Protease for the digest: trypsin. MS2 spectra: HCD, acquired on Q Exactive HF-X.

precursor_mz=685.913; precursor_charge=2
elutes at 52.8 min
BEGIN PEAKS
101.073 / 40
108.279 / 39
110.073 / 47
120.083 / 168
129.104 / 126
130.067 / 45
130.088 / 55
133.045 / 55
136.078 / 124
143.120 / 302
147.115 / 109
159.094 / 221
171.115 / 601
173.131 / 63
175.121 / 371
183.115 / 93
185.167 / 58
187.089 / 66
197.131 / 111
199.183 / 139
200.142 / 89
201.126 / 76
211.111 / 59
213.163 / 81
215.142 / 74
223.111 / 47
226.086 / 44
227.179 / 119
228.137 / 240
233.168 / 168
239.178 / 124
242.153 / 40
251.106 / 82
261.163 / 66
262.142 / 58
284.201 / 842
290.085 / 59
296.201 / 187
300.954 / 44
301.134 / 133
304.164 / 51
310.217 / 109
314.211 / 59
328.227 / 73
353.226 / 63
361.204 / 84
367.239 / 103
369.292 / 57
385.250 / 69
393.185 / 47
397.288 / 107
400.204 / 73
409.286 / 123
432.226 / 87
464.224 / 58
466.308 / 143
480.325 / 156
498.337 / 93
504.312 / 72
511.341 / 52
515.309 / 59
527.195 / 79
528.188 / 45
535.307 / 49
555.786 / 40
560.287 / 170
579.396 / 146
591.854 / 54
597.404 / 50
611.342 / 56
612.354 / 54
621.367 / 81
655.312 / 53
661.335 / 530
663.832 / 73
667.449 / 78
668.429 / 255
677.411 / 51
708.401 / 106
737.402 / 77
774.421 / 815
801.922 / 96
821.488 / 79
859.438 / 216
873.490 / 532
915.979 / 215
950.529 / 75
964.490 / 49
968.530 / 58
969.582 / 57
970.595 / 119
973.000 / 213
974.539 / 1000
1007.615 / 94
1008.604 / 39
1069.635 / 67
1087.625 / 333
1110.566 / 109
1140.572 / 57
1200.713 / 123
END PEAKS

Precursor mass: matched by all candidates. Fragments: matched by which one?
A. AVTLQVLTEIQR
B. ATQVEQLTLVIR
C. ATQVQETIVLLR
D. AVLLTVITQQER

Answer D: AVLLTVITQQER.

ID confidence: secure, 99%
Fragment assignments: 175.121 = y1, 304.164 = y2, 432.226 = y3, 560.287 = y4, 661.335 = y5, 774.421 = y6, 873.490 = y7, 974.539 = y8, 1087.625 = y9, 1200.713 = y10, 171.115 = b2, 284.201 = b3, 397.288 = b4, 498.337 = b5, 597.404 = b6, 535.307 = y9-H2O(2+), 591.854 = y10-H2O(2+), 480.325 = b5-H2O, 579.396 = b6-H2O, 143.120 = a2, 369.292 = a4, 173.131 = internal TV-CO, 183.115 = internal TV-H2O, 185.167 = internal VL-CO, 197.131 = internal LT-H2O, 199.183 = internal LL-CO, 201.126 = internal TV, 213.163 = internal VL, 215.142 = internal LT, 227.179 = internal LL, 296.201 = internal LTV-H2O, 310.217 = internal LLT-H2O, 314.211 = internal LTV, 328.227 = internal LLT, 101.073 = Imm-Q